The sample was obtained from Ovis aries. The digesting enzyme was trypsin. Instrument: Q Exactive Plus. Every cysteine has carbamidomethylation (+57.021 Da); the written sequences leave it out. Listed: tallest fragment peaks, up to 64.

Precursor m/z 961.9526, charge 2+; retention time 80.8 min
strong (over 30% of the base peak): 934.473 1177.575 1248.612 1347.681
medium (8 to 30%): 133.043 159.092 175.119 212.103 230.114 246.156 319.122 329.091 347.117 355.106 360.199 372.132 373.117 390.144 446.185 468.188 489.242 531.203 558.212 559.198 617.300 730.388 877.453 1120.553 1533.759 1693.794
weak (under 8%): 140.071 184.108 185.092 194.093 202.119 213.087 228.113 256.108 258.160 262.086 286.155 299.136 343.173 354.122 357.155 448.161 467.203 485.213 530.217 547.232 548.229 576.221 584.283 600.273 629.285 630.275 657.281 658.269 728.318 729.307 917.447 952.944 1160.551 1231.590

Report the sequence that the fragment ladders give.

From precursor m/z 961.9526 and charge 2+, the neutral mass comes to 1921.891 Da.

Here is the y series, read from the C-terminus and starting from water plus a proton (19.018):
y1 175.119: +156.101 = R
y2 246.156: +71.037 = A
y3 360.199: +114.043 = N
y4 489.242: +129.043 = E
y5 617.300: +128.058 = Q
y6 730.388: +113.088 = L/I
y7 877.453: +147.065 = F
y8 934.473: +57.020 = G
y9 1120.553: +186.080 = W
y10 1177.575: +57.022 = G
y11 1248.612: +71.037 = A
y12 1347.681: +99.069 = V
y13 1533.759: +186.078 = W
y14 1693.794: +160.035 = C(+57.02)
Beyond the last y ion, up to the whole peptide (MH+): 229.10 = a mass that would fit Q + T

b series, N-terminal end first, starting from the mass of a proton (1.007):
b2 230.114: +229.107 = a mass that would fit Q + T
b3 390.144: +160.030 = C(+57.02)
b4 576.221: +186.077 = W

That gives [gap 229.107]CWVAGWGFLQENAR; these steps do not settle the rest. L stands for leucine or isoleucine, which have the same mass.

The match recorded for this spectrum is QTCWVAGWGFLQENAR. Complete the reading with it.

229.107: QT, 229.106 by calculation
Whole peptide: calculated 1921.889 Da, measured 1921.891.

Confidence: high
Peaks accounted for:
- 133.043: imm. C(cam)
- 159.092: imm. W
- 175.119: y1
- 202.119: a2
- 212.103: b2-H2O
- 213.087: b2-NH3
- 230.114: b2
- 246.156: y2
- 258.160: int WV-CO
- 262.086: int TC
- 286.155: int WV
- 319.122: int CW-CO
- 343.173: y3-NH3
- 347.117: int CW
- 360.199: y3
- 372.132: b3-H2O
- 373.117: b3-NH3
- 390.144: b3
- 446.185: int CWV
- 448.161: int TCW
- 489.242: y4
- 547.232: int TCWV
- 548.229: a4
- 558.212: b4-H2O
- 559.198: b4-NH3
- 576.221: b4
- 600.273: y5-NH3
- 617.300: y5
- 657.281: b5-H2O
- 658.269: b5-NH3
- 728.318: b6-H2O
- 729.307: b6-NH3
- 730.388: y6
- 877.453: y7
- 917.447: y8-NH3
- 934.473: y8
- 952.944: p-H2O(2+)
- 1120.553: y9
- 1160.551: y10-NH3
- 1177.575: y10
- 1231.590: y11-NH3
- 1248.612: y11
- 1347.681: y12
- 1533.759: y13
- 1693.794: y14